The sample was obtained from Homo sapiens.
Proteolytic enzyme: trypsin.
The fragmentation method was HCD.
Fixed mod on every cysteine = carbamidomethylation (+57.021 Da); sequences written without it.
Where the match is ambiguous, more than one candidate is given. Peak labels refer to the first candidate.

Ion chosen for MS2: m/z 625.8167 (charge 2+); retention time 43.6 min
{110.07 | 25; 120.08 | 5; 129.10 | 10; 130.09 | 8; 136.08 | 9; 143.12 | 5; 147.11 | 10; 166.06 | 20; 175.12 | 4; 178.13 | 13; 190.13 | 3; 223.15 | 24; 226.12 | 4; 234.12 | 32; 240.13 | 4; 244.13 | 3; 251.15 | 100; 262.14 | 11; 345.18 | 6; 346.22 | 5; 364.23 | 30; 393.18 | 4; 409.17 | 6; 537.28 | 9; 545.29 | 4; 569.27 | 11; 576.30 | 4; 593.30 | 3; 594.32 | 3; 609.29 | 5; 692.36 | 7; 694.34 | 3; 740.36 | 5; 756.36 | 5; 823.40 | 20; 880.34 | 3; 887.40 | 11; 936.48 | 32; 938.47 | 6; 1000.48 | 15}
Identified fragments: 110.07 (imm H), 120.08 (imm F), 129.10 (y1-H2O), 130.09 (y1-NH3), 147.11 (y1), 223.15 (a2), 244.13 (y2-H2O), 251.15 (b2), 262.14 (y2), 345.18 (y3-CH4SO), 346.22 (b3-H2O), 364.23 (b3), 409.17 (y3), 537.28 (y9-CH4SO^2), 545.29 (y5-CH4SO), 569.27 (y9^2), 609.29 (y5), 692.36 (y6-CH4SO), 756.36 (y6), 823.40 (y7-CH4SO), 887.40 (y7), 936.48 (y8-CH4SO), 1000.48 (y8)
Candidate: LHLMFSLM(ox)DK
Confidence in the match: medium, 70%
Close rivals: LHLM(ox)FSLMDK, very low, 25%
Protein: Cullin-5 (CUL5, Q93034)
Measured neutral mass: 1249.619 Da